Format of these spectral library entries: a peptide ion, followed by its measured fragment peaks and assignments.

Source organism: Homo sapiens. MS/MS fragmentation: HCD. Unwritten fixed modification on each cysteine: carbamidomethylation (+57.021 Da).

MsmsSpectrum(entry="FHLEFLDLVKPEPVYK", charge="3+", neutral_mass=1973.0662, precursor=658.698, data=[(102.055, 13, "E immonium"), (104.053, 13), (110.072, 40, "H immonium"), (120.081, 98, "F immonium"), (129.102, 100, "y1-H2O+"), (130.066, 10), (130.086, 32, "y1-NH3+"), (136.076, 47, "Y immonium"), (147.113, 52, "y1+"), (157.134, 12), (159.092, 8), (166.061, 19), (169.134, 8, "PV-CO internal"), (173.129, 14), (185.129, 10), (185.165, 14, "LV-CO internal"), (197.129, 11, "PV internal"), (199.180, 14), (201.123, 14, "LD-CO internal"), (212.103, 7), (212.119, 8), (213.160, 8, "LV internal"), (215.139, 14, "LE-CO internal"), (219.149, 36), (227.103, 15, "PE internal"), (229.119, 9, "LD internal"), (243.134, 19, "LE internal"), (247.145, 18), (251.151, 9, "HL internal"), (257.140, 23, "a2+"), (268.109, 29), (285.135, 98, "b2+"), (310.176, 37, "y2+"), (357.249, 8), (376.187, 11, "FLD internal"), (390.203, 10, "LEF internal"), (398.219, 26, "b3+"), (423.226, 10, "PEPV internal"), (430.749, 12, "y7++"), (506.299, 30, "y4+"), (527.263, 8, "b4+"), (536.822, 8, "y9++"), (609.676, 23, "y15+++"), (618.314, 10, "y5-NH3+"), (674.331, 8, "b5+"), (724.407, 10, "y12++"), (732.393, 66, "y6+"), (755.380, 10), (787.419, 9, "b6+"), (788.943, 11, "y13++"), (789.439, 19, "y13++ 13C"), (813.926, 11), (814.422, 23), (845.475, 30, "y14++"), (845.979, 37, "y14++ 13C"), (860.488, 30, "y7+"), (863.457, 19), (863.954, 45), (888.489, 8), (902.445, 22, "b7+"), (959.555, 11, "y8+"), (1015.530, 14, "b8+"), (1114.612, 11), (1115.586, 9)])
Match confidence: 0.99

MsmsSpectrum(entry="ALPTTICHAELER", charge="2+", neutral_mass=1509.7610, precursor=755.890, data=[(181.096, 2, "PT-H2O internal"), (183.076, 1), (185.128, 1, "b2+"), (199.107, 6, "PT internal"), (249.123, 2), (256.129, 2), (264.135, 1), (282.146, 9, "PTT-H2O internal"), (282.172, 1), (283.144, 1), (293.114, 2), (300.156, 5, "PTT internal"), (311.137, 2), (312.049, 2), (328.509, 2), (341.222, 1), (371.636, 1), (408.196, 1), (417.246, 3, "y3+"), (458.212, 2), (484.733, 1), (546.289, 2, "y4+"), (555.771, 3, "y9-H2O++"), (556.271, 3, "y9-NH3++"), (564.773, 11, "y9++"), (600.817, 3), (615.300, 7, "y10++"), (617.331, 10, "y5+"), (620.291, 6), (623.299, 6), (623.803, 16), (632.291, 2), (637.333, 2), (641.813, 3), (645.819, 2), (654.817, 6, "y11-H2O++"), (655.325, 7, "y11-NH3++"), (662.819, 2), (663.827, 100, "y11++"), (680.851, 7), (720.366, 3, "y12++"), (728.404, 2), (737.392, 2), (737.898, 2), (776.454, 2), (793.940, 3), (837.453, 8), (889.462, 6), (897.382, 2, "y7-NH3+"), (910.413, 2), (914.414, 28, "y7+"), (953.219, 2), (959.450, 2), (968.463, 5), (969.482, 2), (970.477, 3), (1027.494, 14, "y8+"), (1111.547, 2), (1128.549, 15, "y9+"), (1152.521, 2), (1229.590, 11, "y10+"), (1323.607, 2), (1324.613, 3), (1326.654, 20, "y11+")])
Match confidence: 0.99

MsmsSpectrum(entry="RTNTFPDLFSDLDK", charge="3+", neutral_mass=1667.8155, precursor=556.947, data=[(101.072, 6), (102.056, 3), (103.055, 4), (110.072, 6), (120.081, 100, "F immonium"), (127.051, 13), (129.102, 15, "y1-H2O+"), (130.065, 27), (130.086, 9, "y1-NH3+"), (136.076, 8), (145.061, 6), (147.113, 15, "y1+"), (157.098, 5), (159.092, 10), (170.060, 6), (171.113, 4), (173.056, 11), (183.150, 3), (185.093, 4, "PD-CO internal"), (185.165, 11), (201.124, 13, "DL-CO internal"), (203.121, 3), (205.100, 7), (213.087, 19, "PD internal"), (213.160, 5), (214.126, 3), (223.129, 5), (226.155, 7), (229.118, 5, "DL internal"), (233.096, 14), (262.140, 9, "y2+"), (288.083, 13), (326.171, 5, "PDL internal"), (332.164, 9), (355.161, 6), (372.199, 6, "b3+"), (373.210, 12), (375.226, 7, "y3+"), (427.235, 4), (429.221, 6), (445.251, 19, "a4+"), (455.236, 10, "b4-H2O+"), (473.247, 52, "b4+"), (490.249, 5, "y4+"), (525.263, 8, "y9++"), (560.267, 3), (576.288, 6), (577.283, 18, "y5+"), (592.321, 17, "a5+"), (598.356, 17), (620.316, 26, "b5+"), (634.886, 4), (668.298, 5), (675.300, 4, "PDLFSD internal"), (711.441, 11), (724.351, 22, "y6+"), (824.529, 11), (832.396, 22, "b7+"), (837.435, 11, "y7+"), (937.608, 11), (945.488, 6, "b8+"), (952.460, 10, "y8+"), (1036.681, 6), (1049.519, 20, "y9+")])
Match confidence: 0.99